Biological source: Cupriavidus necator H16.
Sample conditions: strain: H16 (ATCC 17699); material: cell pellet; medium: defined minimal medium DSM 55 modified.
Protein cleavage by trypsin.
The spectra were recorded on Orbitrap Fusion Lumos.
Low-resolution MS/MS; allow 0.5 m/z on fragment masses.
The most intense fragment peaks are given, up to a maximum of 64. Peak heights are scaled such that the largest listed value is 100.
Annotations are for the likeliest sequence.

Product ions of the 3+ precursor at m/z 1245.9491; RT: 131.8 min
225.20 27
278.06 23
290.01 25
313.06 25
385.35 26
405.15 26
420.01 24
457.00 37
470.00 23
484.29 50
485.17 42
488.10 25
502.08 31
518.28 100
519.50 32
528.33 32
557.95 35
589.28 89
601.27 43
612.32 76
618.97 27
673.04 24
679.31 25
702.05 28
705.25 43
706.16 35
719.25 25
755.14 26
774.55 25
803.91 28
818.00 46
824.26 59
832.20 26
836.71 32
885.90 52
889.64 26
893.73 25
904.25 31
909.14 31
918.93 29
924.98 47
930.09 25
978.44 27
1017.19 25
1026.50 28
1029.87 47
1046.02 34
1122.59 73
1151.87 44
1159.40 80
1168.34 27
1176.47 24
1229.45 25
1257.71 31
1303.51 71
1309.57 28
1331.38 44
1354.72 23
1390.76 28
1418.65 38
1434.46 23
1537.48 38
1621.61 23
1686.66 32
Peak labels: 836.71 [y7], 1122.59 [y10], 612.32 [y11^2+], 679.31 [y18^3+], 1390.76 [y25^2+], 1046.02 [y29^3+], 601.27 [b6], 1418.65 [b14], 488.10 [b5 or y4], 1159.40 [y21^2+ or b22^2+]
Possible peptides:
1) VVTMGIPSNGEYGIPADTM[Oxidation]FGYPVTTANGKYEIVK (prob. 0.60)
2) other (prob. 0.40)
Observed mass: 3734.825 Da